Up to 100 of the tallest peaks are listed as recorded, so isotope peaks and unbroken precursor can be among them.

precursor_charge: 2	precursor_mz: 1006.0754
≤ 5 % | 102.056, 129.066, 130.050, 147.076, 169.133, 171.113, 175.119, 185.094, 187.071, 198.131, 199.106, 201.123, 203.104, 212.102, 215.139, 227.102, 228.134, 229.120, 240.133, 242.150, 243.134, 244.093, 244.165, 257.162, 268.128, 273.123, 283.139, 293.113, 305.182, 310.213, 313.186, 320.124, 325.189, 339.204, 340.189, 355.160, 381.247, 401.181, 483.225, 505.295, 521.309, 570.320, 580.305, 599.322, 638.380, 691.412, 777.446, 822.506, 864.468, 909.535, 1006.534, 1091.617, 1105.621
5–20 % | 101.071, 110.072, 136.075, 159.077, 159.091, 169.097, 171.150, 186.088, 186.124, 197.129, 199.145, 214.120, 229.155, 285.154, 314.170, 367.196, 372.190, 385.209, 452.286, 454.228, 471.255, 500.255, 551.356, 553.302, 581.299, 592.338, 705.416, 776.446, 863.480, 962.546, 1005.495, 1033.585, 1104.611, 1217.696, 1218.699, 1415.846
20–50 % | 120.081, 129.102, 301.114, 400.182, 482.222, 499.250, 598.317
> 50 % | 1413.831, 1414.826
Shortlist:
1. VVDANVPVLAAVSALSSITGK [99%]
Modifications: none
Molecular formula: C89H155N23O29
Calculated monoisotopic mass: 2010.1361 Da
Matched intensity: 72%
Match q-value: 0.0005
Protein: Uncharacterized protein (Dmel\CG15570, Q9W4M4)
Protein positions: 877-897
Organism: Drosophila melanogaster
Residues whose order the peaks leave open: P7-V8, S17-I18, T19-K21
Explained peaks: 1413.831 y15, 1414.826 y15 isotope, 499.250 b5, 400.182 internal VDAN, 598.317 b6, 482.222 b5-NH3, 301.114 internal DAN, 129.102 y1-H2O, 863.480 y9, 592.338 y6, 314.170 b3, 1033.585 y11, 285.154 internal ANV, 1104.611 y12, 385.209 b4, 186.088 internal AN, 199.145 b2, 197.129 internal VP, 186.124 y2-H2O, 214.120 internal NV, 171.150 a2, 551.356 internal PVLAAV, 776.446 y8, 962.546 y10, 1217.696 y13, 471.255 a5, 705.416 y7, 500.255 b5 isotope, 452.286 internal PVLAA, 581.299 b6-NH3, 159.077 internal SA, 1218.699 y13 isotope, 367.196 b4-H2O, 305.182 y3, 599.322 b6 isotope, 381.247 internal PVLA, 310.213 internal PVL, 242.150 internal AAV, 169.133 internal VP-CO, 505.295 y5, 215.139 internal IT, 187.071 internal DA, 201.123 internal LS, 1105.621 y12 isotope, 401.181 internal VDAN isotope, 483.225 b5-NH3 isotope, 580.305 b6-H2O, 777.446 y8 isotope, 570.320 a6, 198.131 internal VP isotope, 171.113 internal AV

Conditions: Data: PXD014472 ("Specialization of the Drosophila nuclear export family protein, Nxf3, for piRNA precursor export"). The origin of the sample is Drosophila melanogaster. Sample conditions: strain: w1118; material: ovary; genotype: wild type (control); time: 3-5 days old; treatment: Nxf3 immunoprecipitation; extract: anti-Nxf3 immunoprecipitate, on-bead trypsin digest. Digest: trypsin. Run on Q Exactive HF, fragmented with HCD.